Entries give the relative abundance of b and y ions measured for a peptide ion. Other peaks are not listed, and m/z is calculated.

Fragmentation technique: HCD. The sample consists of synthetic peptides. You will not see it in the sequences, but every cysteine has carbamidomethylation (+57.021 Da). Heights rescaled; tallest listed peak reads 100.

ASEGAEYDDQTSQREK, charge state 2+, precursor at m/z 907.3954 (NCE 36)
159.076: 17% (b2)
345.140: 27% (b4)
432.257: 16% (y3)
647.347: 57% (y5)
748.395: 55% (y6)
763.840: 27% (y13^2+)
876.453: 100% (y7)
991.480: 86% (y8)
1106.507: 99% (y9)
1269.571: 85% (y10)
1398.613: 43% (y11)
1469.650: 9% (y12)
1526.672: 13% (y13)

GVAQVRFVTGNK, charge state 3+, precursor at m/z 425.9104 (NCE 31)
147.113: 23% (y1)
157.097: 17% (b2)
228.134: 4% (b3)
261.156: 5% (y2)
318.177: 5% (y3)
411.235: 3% (y7^2+)
419.225: 9% (y4)
460.769: 12% (y8^2+)
508.288: 1% (b10^2+)
518.293: 2% (y5)
524.799: 15% (y9^2+)
560.317: 100% (y10^2+)
565.309: 3% (b11^2+)
665.362: 2% (y6)
758.431: 2% (b7)
821.463: 2% (y7)
920.531: 2% (y8)

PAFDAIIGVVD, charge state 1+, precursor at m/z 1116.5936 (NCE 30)
169.097: 9% (b2)
316.166: 20% (b3)
431.193: 40% (b4)
502.230: 100% (b5)
615.314: 67% (b6)
728.398: 15% (b7)
785.419: 16% (b8)
884.488: 7% (b9)

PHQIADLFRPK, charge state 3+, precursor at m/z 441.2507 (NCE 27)
147.113: 6% (y1)
235.119: 62% (b2)
238.634: 7% (b4^2+)
244.166: 10% (y2)
274.153: 4% (b5^2+)
274.171: 8% (y4^2+)
330.713: 43% (y5^2+)
331.666: 21% (b6^2+)
363.178: 31% (b3)
388.227: 11% (y6^2+)
400.267: 23% (y3)
423.745: 8% (y7^2+)
476.262: 38% (b4)
480.287: 6% (y8^2+)
539.793: 7% (b9^2+)
544.317: 13% (y9^2+)
547.335: 100% (y4)
588.320: 3% (b10^2+)
612.846: 32% (y10^2+)
660.419: 35% (y5)
662.326: 52% (b6)
775.446: 57% (y6)
846.483: 21% (y7)
959.567: 6% (y8)

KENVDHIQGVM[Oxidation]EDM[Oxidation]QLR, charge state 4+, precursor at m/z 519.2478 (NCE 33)
175.119: 46% (y1)
258.145: 2% (b2)
282.152: 6% (y4^2+)
288.203: 30% (y2)
339.666: 6% (y5^2+)
362.175: 21% (b6^2+)
416.262: 38% (y3)
418.717: 6% (b7^2+)
423.208: 4% (b11^3+)
466.222: 4% (b12^3+)
471.256: 4% (b4)
477.705: 3% (y7^2+)
482.746: 34% (b8^2+)
504.565: 1% (b13^3+)
511.257: 100% (b9^2+)
560.791: 59% (b10^2+)
563.297: 28% (y4)
568.268: 2% (y14^3+)
586.283: 10% (b5)
634.309: 16% (b11^2+)
678.324: 12% (y5)
698.830: 4% (b12^2+)
723.342: 15% (b6)
756.343: 5% (b13^2+)
807.367: 10% (y6)
836.426: 7% (b7)
954.402: 1% (y7)
964.485: 2% (b8)
1021.506: 2% (b9)
1120.575: 2% (b10)